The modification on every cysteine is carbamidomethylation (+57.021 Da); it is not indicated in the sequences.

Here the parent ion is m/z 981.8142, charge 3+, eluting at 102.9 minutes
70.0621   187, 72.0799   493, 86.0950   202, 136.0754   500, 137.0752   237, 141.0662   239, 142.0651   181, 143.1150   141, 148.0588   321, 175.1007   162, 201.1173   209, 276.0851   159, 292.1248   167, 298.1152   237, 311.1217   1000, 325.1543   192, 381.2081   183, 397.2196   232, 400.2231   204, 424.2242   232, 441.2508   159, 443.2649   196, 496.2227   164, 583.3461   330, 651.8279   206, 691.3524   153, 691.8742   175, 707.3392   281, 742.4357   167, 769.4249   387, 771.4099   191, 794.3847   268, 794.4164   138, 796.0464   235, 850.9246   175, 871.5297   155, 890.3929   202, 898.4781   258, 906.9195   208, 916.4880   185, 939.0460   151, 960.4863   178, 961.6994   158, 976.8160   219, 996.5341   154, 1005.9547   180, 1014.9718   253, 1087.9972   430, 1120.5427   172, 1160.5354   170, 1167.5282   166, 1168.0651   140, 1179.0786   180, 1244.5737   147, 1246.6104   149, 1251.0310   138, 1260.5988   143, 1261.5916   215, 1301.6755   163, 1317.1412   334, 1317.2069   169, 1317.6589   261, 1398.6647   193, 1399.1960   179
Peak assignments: 148.0588: y1 +E, 311.1217: y2 +Y, 707.3392: y5 +PWI, 1244.5737: y10, 1087.9972: y18++, 583.3461: b5, 769.4249: b6 +W, 916.4880: b7 +F, 1014.9718: b17++, 1260.5988: b21++, 1317.1412: b22++ +I, 1398.6647: b23++ +Y, 1005.9547: y17-NH3++, 381.2081: b3-H2O, 898.4781: b7-H2O, 996.5341: b8-NH3, 691.3524: b12-H2O++, 397.2196: PWI internal, 70.0621: imm P, 72.0799: imm V, 86.0950: imm L/I, 136.0754: imm Y
Leading candidate: [Formyl]-KEIALWFPEGTVNWQSNAHPWIYE
Conf.: 30%
Could also be: something unlisted, 70%
Precursor neutral mass: 2942.421 Da

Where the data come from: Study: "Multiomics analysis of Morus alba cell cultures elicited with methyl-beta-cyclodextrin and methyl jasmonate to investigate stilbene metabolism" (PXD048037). Sample species: Morus alba. The sample: material: suspension culture cells; extract: total protein, phenol extraction, tryptic digest; time: 72 h. Digestion enzyme: trypsin. These are CID spectra acquired on 6550 iFunnel Q-TOF LC/MS.